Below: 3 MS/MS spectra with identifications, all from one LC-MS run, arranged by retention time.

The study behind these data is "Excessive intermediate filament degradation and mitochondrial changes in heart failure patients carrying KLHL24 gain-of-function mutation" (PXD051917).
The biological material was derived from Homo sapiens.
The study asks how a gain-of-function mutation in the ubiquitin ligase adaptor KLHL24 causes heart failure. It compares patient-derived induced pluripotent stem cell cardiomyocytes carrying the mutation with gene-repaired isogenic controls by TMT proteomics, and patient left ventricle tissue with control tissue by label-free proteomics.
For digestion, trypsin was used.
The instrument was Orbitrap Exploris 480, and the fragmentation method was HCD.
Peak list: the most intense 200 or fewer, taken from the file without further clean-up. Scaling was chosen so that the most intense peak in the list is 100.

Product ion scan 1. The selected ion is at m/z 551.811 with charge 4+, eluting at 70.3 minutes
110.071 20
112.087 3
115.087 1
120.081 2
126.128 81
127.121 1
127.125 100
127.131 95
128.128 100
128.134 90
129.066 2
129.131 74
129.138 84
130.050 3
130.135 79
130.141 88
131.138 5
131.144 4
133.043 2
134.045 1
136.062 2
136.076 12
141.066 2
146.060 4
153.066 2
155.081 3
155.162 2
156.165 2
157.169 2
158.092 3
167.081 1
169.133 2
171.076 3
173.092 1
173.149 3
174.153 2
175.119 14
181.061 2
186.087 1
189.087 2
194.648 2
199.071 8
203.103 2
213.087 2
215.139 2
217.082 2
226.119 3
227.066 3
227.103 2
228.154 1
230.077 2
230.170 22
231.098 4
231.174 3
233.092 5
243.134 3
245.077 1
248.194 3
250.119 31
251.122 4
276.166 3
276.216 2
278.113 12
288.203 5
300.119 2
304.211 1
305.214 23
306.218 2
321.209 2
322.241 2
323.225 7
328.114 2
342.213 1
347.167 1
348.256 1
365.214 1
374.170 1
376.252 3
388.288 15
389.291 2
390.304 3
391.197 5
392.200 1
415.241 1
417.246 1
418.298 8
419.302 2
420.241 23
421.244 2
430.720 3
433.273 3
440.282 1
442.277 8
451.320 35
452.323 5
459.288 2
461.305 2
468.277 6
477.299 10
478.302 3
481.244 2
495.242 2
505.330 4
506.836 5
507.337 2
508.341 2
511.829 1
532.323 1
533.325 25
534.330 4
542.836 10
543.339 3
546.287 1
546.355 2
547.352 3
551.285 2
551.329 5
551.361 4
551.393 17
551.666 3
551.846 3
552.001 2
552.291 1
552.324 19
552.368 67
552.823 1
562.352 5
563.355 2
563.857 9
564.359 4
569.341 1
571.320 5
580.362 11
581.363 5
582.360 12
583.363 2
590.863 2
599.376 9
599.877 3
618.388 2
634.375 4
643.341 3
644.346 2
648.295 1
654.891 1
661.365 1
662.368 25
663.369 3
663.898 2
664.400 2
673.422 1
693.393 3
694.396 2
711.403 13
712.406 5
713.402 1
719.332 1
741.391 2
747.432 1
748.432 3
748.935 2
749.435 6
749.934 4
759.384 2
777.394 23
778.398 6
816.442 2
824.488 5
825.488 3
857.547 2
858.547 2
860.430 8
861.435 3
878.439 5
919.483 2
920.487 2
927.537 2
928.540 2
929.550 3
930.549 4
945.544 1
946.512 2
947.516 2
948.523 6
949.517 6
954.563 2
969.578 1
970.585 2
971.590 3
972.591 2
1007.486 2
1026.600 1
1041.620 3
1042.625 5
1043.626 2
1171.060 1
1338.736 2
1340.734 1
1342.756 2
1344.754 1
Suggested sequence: (tmtpro)-DLEDTEANK(tmtpro)EK(tmtpro) (prob. 0.99)
Peaks accounted for: tag reporter 126.128; tag reporter 127.121; tag reporter 127.125; tag reporter 127.131; tag reporter 128.128; tag reporter 128.134; tag reporter 129.131; tag reporter 129.138; tag reporter 130.135; tag reporter 130.141; tag reporter 131.138; tag reporter 131.144; cleaved tag 305.214; cleaved tag 13C 306.218; b1+ 420.241; b1+ 13C 421.244; y1+ 451.320; y1+ 13C 452.323; a2+ 505.330; y3++ 506.836; y3++ 13C 507.337; b2+ 533.325; b2+ 13C 534.330; y2-H2O+ 562.352; y2-H2O+ 13C 563.355; y4++ 563.857; y4++ 13C 564.359; y2+ 580.362; y2+ 13C 581.363; y5-NH3++ 590.863; y5++ 599.376; y5++ 13C 599.877; internal ANK(tmtpro) 618.388; a3+ 634.375; y6-H2O++ 654.891; b3+ 662.368; b3+ 13C 663.369; y6++ 663.898; y6++ 13C 664.400; internal EANK(tmtpro) 747.432; b4-H2O+ 759.384; b4+ 777.394; b4+ 13C 778.398; b5-H2O+ 860.430; b5-H2O+ 13C 861.435; b5+ 878.439; b6+ 1007.486

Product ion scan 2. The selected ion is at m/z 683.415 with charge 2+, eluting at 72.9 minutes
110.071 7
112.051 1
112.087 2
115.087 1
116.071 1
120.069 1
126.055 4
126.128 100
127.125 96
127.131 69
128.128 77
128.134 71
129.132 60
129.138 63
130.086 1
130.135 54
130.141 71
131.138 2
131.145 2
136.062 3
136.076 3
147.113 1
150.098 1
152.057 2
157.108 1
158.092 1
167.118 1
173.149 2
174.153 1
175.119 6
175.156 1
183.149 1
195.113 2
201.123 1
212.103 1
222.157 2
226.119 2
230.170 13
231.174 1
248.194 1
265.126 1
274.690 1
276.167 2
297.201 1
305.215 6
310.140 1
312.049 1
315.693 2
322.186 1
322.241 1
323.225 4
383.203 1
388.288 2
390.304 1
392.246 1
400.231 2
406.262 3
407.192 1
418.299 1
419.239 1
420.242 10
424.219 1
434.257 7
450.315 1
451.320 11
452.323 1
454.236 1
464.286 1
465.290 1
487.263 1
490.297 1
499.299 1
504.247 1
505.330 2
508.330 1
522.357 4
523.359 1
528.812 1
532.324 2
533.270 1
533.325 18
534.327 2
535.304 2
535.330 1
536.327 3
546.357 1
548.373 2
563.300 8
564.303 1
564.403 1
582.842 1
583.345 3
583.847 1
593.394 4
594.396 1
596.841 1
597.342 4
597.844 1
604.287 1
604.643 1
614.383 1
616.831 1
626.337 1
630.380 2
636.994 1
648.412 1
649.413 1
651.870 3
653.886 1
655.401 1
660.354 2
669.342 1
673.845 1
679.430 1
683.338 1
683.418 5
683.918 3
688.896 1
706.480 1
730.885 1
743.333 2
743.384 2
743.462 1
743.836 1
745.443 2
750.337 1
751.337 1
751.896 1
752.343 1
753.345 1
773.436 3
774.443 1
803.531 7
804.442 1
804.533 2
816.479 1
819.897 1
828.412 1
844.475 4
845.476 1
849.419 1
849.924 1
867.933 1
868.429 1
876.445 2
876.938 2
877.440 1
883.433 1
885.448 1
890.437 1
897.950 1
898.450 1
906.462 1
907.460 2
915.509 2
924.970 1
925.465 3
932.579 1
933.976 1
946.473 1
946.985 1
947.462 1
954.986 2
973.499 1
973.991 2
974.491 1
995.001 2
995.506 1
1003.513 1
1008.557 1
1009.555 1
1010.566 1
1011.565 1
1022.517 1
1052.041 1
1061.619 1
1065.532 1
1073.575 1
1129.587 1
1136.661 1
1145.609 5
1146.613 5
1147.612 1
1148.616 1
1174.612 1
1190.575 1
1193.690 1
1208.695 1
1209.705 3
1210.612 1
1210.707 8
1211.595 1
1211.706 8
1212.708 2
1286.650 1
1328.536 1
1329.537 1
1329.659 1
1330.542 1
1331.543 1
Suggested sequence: (tmtpro)-EEPLAAK(tmtpro) (prob. 0.99)
Peaks accounted for: tag reporter 126.128; tag reporter 127.125; tag reporter 127.131; tag reporter 128.128; tag reporter 128.134; tag reporter 129.132; tag reporter 129.138; tag reporter 130.135; tag reporter 130.141; tag reporter 131.138; tag reporter 131.145; cleaved tag 305.215; a1+ 406.262; b1+ 434.257; y1+ 451.320; y1+ 13C 452.323; y2-NH3+ 505.330; y2+ 522.357; y2+ 13C 523.359; a2+ 535.304; b2+ 563.300; b2+ 13C 564.303; y3+ 593.394; y3+ 13C 594.396; b3+ 660.354; precursor++ 683.418; precursor++ 13C 683.918; y4+ 706.480; a4+ 745.443; b4+ 773.436; b4+ 13C 774.443; y5+ 803.531; y5+ 13C 804.533; a5+ 816.479; b5+ 844.475; b5+ 13C 845.476; b6+ 915.509; y6+ 932.579

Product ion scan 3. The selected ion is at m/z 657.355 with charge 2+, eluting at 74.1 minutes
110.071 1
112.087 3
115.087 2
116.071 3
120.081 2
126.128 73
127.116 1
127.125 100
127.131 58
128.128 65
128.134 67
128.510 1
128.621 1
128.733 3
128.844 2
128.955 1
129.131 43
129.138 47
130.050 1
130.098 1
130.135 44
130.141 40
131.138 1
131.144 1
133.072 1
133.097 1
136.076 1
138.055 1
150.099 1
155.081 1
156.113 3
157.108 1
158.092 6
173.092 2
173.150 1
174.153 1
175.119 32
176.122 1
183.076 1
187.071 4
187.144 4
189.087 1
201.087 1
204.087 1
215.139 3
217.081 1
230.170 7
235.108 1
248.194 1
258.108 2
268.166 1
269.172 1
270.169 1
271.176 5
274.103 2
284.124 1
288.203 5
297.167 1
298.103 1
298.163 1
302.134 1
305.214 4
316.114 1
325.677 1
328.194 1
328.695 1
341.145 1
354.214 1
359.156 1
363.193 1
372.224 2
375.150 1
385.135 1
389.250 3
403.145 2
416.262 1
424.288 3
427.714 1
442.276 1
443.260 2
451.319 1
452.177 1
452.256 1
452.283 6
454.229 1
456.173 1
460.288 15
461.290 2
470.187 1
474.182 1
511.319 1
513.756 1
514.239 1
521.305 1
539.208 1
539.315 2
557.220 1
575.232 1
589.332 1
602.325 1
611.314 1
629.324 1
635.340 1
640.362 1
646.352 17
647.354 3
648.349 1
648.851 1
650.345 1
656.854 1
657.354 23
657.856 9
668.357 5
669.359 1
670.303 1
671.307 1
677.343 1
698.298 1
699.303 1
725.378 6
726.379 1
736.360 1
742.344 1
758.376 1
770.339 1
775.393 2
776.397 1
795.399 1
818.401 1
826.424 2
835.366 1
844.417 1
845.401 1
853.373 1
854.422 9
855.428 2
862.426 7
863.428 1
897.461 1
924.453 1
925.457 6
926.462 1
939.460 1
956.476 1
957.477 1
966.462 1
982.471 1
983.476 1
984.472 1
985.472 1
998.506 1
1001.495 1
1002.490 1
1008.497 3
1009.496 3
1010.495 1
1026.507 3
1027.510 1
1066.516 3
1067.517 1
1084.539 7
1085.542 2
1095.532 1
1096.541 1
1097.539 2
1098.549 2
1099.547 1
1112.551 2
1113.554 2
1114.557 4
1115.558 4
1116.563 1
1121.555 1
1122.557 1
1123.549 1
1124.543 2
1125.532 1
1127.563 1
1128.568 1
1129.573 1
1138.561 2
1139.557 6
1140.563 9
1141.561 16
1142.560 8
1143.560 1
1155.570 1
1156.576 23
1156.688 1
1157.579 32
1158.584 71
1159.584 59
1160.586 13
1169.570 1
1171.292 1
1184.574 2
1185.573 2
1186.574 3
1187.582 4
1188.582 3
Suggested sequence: (tmtpro)-FSEGEATLR (prob. 0.99)
Peaks accounted for: immonium R-NH3 112.087; immonium F 120.081; tag reporter 126.128; tag reporter 127.125; tag reporter 127.131; tag reporter 128.128; tag reporter 128.134; tag reporter 129.131; tag reporter 129.138; tag reporter 130.135; tag reporter 130.141; tag reporter 131.138; tag reporter 131.144; y1-H2O+ 157.108; y1-NH3+ 158.092; y1+ 175.119; y1+ 13C 176.122; internal GEA 258.108; y2-NH3+ 271.176; internal SEG 274.103; internal EAT-H2O 284.124; y2+ 288.203; internal EGE-H2O 298.103; internal EAT 302.134; cleaved tag 305.214; internal EGE 316.114; internal GEAT 359.156; y3-NH3+ 372.224; y3+ 389.250; internal SEGE 403.145; a1+ 424.288; y4-H2O+ 442.276; y4-NH3+ 443.260; b1+ 452.283; y4+ 460.288; y4+ 13C 461.290; a2+ 511.319; b2-H2O+ 521.305; b2+ 539.315; y5+ 589.332; y6-NH3+ 629.324; a3+ 640.362; y6+ 646.352; y6+ 13C 647.354; precursor-H2O++ 648.349; precursor-H2O++ 13C 648.851; b3-H2O+ 650.345; precursor++ 657.354; precursor++ 13C 657.856; b3+ 668.357; b3+ 13C 669.359; b4+ 725.378; b4+ 13C 726.379; y7+ 775.393; y7+ 13C 776.397; a5+ 826.424; y8-H2O+ 844.417; y8-NH3+ 845.401; b5+ 854.422; b5+ 13C 855.428; y8+ 862.426; y8+ 13C 863.428; a6+ 897.461; b6+ 925.457; b6+ 13C 926.462; a7+ 998.506; b7-H2O+ 1008.497; b7-H2O+ 13C 1009.496; b7-H2O+ 13C2 1010.495; b7+ 1026.507; b7+ 13C 1027.510